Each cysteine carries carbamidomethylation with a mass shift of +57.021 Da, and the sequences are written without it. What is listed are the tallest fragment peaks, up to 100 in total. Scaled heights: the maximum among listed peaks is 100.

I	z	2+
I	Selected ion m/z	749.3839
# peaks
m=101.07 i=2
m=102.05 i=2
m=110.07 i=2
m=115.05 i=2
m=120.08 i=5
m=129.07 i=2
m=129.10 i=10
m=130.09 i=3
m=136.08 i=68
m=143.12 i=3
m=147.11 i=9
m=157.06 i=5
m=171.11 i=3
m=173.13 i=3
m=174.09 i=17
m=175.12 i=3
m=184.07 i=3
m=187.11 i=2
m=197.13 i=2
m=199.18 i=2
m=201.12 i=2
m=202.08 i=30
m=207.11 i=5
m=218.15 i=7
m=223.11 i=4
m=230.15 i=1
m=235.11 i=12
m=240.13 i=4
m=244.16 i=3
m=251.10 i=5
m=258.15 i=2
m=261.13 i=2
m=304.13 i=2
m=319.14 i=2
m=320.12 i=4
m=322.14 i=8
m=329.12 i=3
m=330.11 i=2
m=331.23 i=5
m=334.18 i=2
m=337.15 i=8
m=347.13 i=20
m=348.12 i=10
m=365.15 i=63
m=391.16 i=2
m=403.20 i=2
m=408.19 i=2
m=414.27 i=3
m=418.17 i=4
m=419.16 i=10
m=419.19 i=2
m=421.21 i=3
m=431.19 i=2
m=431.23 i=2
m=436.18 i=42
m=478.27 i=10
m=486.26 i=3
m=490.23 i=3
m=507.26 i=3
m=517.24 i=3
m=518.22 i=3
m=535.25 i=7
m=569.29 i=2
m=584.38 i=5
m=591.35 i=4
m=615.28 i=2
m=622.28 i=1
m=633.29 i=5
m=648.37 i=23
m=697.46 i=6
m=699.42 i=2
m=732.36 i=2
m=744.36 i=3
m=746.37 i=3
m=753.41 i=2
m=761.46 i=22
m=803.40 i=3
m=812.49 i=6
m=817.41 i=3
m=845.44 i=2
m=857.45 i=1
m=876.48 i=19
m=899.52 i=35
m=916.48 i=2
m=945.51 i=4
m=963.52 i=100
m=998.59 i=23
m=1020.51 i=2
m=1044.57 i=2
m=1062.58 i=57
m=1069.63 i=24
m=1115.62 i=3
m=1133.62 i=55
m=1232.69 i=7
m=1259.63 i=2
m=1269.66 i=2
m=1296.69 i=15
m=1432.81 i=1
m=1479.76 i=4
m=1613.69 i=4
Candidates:
* NSYAVSDLGLM[Oxidation]IAK, 99%
Calculated mass: 1496.7545 Da
Precursor error: -0.8 ppm
Bonds covered: 12 of 13
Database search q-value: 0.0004
Precursor neutral mass: 1496.753 Da
Interpreted peaks: 129.10 is y1-H2O, 130.09 is y1-NH3, 136.08 is Y immonium, 143.12 is AV-CO internal, 147.11 is y1, 171.11 is AV internal, 174.09 is a2, 184.07 is b2-H2O, 187.11 is VS internal, 201.12 is y2-NH3, 202.08 is b2, 207.11 is YA-CO internal, 218.15 is y2, 223.11 is SY-CO internal, 235.11 is YA internal, 240.13 is AVS-H2O internal, 251.10 is SY internal, 258.15 is AVS internal, 261.13 is LM[Oxidation] internal, 304.13 is SYA-H2O internal, 322.14 is SYA internal, 331.23 is y3, 334.18 is YAV internal, 337.15 is a3, 347.13 is b3-H2O, 348.12 is b3-NH3, 365.15 is b3, 408.19 is a4, 414.27 is y4-CH4SO, 418.17 is b4-H2O, 419.16 is b4-NH3, 421.21 is SYAV internal, 431.23 is LGLM[Oxidation] internal, 436.18 is b4, 478.27 is y4, 507.26 is a5, 517.24 is b5-H2O, 518.22 is b5-NH3, 535.25 is b5, 584.38 is y6-CH4SO, 591.35 is y5, 622.28 is b6, 648.37 is y6, 697.46 is y7-CH4SO, 761.46 is y7, 812.49 is y8-CH4SO, 876.48 is y8, 899.52 is y9-CH4SO, 945.51 is y9-H2O, 963.52 is y9, 998.59 is y10-CH4SO, 1044.57 is y10-H2O, 1062.58 is y10, 1069.63 is y11-CH4SO, 1115.62 is y11-H2O, 1133.62 is y11, 1232.69 is y12-CH4SO, 1296.69 is y12

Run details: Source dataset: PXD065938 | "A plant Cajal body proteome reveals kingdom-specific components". Taxonomy: Nicotiana benthamiana. Sample conditions: material: leaf nuclear fractions and isolated Cajal bodies; extract: fluorescence-activated sorted nuclei and particles, crosslink reversed; method: label-free, Orbitrap Exploris 480, top20 HCD; pooled peak list. The enzyme used for digestion was trypsin. These are deconvoluted peaks, so an ion of higher charge, the precursor included, can appear at its 1+ m/z.